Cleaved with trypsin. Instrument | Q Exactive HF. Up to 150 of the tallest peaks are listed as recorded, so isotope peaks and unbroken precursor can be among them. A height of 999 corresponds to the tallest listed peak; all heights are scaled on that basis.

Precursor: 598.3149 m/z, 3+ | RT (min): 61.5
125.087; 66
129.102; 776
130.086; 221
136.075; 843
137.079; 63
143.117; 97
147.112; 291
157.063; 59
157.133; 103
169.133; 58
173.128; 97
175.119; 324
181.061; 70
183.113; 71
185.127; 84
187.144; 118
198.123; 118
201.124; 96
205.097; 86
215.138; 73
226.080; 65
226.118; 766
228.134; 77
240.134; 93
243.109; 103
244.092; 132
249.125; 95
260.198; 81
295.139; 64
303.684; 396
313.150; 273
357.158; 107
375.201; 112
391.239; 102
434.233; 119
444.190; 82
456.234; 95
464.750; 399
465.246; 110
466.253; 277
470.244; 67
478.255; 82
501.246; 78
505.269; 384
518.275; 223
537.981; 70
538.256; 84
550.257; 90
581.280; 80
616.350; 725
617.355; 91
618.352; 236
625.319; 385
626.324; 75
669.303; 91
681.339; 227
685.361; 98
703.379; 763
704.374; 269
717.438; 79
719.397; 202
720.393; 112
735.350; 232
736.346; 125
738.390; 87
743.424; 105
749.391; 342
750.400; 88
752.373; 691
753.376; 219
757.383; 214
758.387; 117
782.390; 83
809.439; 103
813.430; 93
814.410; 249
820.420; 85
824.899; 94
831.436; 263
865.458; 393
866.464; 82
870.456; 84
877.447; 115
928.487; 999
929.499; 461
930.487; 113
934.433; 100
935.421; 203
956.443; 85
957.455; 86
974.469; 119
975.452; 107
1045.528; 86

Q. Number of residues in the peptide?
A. The peptide has 15 residues.

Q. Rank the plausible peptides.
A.
* KNQFYALPQSPQMLK (confidence 99%)

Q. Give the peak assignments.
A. 928.487 y8, 136.075 imm(Y), 129.102 y1-H2O, 226.118 b2-NH3, 703.379 y6, 616.350 y5, 752.373 b6, 929.499 y8+i, 464.750 y8²⁺, 865.458 b7, 147.112 y1, 313.150 internal-PQS, 831.436 y7, 814.410 y7-NH3, 735.350 b6-NH3, 681.339 b5, 518.275 b4, 130.086 y1-NH3, 753.376 b6+i, 357.158 internal-PQM, 157.133 internal-AL-CO, 243.109 internal-NQ, 391.239 y3, 685.361 y6-H2O, 456.234 y8-NH3²⁺, 813.430 y7-H2O, 669.303 internal-PQSPQM, 617.355 y5+i, 185.127 internal-AL, 866.464 b7+i, 444.190 internal-SPQM, 260.198 y2, 501.246 b4-NH3, 470.244 internal-PQML, 295.139 internal-PQS-H2O, 137.079 imm(Y)+i